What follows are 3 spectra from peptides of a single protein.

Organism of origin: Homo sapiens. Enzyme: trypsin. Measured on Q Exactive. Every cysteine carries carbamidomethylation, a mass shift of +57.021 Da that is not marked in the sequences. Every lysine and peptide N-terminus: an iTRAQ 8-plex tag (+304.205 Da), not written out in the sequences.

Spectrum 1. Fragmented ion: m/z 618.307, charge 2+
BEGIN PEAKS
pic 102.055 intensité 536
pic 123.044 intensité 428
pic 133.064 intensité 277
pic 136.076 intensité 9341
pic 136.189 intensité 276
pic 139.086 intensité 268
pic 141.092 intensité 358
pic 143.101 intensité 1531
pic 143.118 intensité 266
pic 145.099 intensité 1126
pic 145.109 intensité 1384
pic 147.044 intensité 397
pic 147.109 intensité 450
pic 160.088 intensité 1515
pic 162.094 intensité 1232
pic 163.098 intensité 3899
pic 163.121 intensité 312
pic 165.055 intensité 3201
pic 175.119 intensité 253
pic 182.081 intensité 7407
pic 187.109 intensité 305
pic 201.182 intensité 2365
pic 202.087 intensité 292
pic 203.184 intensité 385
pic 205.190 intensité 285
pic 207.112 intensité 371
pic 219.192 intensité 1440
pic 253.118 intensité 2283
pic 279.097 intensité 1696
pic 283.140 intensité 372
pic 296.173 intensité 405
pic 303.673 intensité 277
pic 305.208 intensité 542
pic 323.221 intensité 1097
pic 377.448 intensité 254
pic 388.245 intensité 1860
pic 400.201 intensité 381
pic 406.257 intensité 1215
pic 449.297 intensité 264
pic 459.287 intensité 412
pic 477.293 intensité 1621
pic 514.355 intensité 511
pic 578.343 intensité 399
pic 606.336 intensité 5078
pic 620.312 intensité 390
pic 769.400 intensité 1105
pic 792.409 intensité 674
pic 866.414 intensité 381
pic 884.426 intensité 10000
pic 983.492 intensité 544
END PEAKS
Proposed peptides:
  TAEYDVAY [0.99]
Fragment assignments: y1 = 182.081, y2 = 253.118, b1 = 406.257, b2 = 477.293, b3 = 606.336, b4 = 769.400, b5 = 884.426, b6 = 983.492, b2-H2O = 459.287, b5-H2O = 866.414, a2 = 449.297, a3 = 578.343, internal YD = 279.097, immonium E = 102.055, immonium Y = 136.076, whole tag = 305.208

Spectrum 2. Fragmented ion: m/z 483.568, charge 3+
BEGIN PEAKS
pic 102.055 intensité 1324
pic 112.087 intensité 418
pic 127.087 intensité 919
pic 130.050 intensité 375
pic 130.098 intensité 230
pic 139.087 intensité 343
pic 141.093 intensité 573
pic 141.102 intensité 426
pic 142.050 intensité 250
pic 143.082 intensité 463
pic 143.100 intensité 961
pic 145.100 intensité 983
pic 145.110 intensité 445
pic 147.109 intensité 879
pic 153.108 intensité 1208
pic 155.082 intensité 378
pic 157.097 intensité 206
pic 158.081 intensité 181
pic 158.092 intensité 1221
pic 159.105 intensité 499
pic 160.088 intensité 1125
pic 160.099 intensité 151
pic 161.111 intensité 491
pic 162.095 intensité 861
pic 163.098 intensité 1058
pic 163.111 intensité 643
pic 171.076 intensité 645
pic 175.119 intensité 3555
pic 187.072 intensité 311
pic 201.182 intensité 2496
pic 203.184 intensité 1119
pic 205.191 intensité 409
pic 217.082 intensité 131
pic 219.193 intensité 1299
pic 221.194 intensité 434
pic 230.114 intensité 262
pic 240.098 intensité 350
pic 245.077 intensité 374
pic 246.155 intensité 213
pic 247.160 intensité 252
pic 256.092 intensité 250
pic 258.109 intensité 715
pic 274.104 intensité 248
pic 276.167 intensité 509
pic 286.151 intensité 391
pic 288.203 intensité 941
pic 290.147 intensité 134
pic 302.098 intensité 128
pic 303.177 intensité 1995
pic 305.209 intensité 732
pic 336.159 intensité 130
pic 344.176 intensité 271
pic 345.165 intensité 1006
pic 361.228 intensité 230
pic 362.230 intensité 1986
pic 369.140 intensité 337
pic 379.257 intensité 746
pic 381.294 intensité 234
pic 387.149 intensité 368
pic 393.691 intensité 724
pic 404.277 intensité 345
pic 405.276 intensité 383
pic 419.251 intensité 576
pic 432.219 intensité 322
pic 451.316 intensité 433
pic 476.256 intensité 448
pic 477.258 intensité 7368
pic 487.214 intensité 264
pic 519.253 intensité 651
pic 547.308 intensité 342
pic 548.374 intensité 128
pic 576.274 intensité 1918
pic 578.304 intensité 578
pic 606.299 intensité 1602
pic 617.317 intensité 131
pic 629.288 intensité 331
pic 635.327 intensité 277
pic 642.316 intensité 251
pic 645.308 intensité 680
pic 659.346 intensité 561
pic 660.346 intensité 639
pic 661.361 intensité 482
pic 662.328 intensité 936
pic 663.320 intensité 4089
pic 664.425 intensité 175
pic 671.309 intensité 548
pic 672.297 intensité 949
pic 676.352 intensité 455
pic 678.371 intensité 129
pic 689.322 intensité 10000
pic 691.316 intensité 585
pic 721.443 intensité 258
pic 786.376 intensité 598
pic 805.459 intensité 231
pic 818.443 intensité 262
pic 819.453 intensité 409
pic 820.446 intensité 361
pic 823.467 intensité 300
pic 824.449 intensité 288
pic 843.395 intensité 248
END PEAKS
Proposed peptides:
  GDEGPP(ox)GSEGAR [0.90]
Fragment assignments: y1 = 175.119, y2 = 246.155, y3 = 303.177, y4 = 432.219, y5 = 519.253, y6 = 576.274, y7 = 689.322, y7(2+) = 345.165, y8 = 786.376, y8(2+) = 393.691, y9 = 843.395, b1 = 362.230, b2 = 477.258, b3 = 606.299, b4 = 663.320, y1-NH3 = 158.092, y3-NH3 = 286.151, y7-H2O = 671.309, y7-NH3 = 672.297, y7-H2O(2+) = 336.159, b4-H2O = 645.308, a3 = 578.304, a4 = 635.327, internal GP-CO = 127.087, internal P(ox)G-CO = 143.082, internal GP = 155.082, internal P(ox)G = 171.076, internal EG = 187.072, internal SE = 217.082, internal P(ox)GS-H2O = 240.098, internal DE = 245.077, internal GSE-H2O = 256.092, internal P(ox)GS = 258.109, internal GSE = 274.104, internal DEG = 302.098, internal P(ox)GSE = 387.149, immonium E = 102.055, immonium R-NH3 = 112.087

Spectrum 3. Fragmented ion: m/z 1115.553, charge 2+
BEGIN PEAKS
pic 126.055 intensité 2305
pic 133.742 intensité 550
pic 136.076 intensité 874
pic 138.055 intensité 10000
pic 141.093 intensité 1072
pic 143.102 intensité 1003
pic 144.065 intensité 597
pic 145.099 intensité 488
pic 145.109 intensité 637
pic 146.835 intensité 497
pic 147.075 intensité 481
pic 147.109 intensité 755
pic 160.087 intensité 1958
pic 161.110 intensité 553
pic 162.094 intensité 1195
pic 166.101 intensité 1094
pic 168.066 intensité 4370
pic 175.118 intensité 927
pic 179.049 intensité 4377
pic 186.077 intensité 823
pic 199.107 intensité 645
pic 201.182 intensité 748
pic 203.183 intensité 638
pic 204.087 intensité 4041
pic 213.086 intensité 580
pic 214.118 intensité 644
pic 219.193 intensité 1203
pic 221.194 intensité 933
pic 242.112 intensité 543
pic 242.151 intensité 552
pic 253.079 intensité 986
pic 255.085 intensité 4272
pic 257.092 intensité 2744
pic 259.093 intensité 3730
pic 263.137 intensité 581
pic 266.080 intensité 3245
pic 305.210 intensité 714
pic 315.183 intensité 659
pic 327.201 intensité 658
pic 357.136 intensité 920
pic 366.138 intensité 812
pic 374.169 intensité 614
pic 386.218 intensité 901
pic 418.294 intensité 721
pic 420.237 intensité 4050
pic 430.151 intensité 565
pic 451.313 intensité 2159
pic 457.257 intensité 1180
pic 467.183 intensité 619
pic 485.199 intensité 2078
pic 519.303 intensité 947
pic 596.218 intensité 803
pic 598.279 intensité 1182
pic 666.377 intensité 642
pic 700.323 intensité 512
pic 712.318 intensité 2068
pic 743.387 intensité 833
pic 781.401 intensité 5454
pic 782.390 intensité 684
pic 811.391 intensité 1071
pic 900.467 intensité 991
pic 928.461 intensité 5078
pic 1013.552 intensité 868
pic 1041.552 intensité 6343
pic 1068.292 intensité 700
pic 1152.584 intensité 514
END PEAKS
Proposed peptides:
  DVFDFIPGSDQLNVISC [0.99]
Fragment assignments: y1 = 179.049, y2 = 266.080, b1 = 420.237, b2 = 519.303, b3 = 666.377, b4 = 781.401, b5 = 928.461, b6 = 1041.552, a6 = 1013.552, internal PGS = 242.112, internal LNV = 327.201, internal PGSD = 357.136, internal PGSDQ = 485.199, internal PGSDQL = 598.279, whole tag = 305.210

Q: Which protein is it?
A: Collagen alpha-1(VI) chain (COL6A1, P12109).

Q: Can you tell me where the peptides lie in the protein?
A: GDEGPPGSEGAR (479-490), DVFDFIPGSDQLNVISC (758-774), TAEYDVAY (991-998).

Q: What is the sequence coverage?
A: 37 of 1028 residues covered (4%).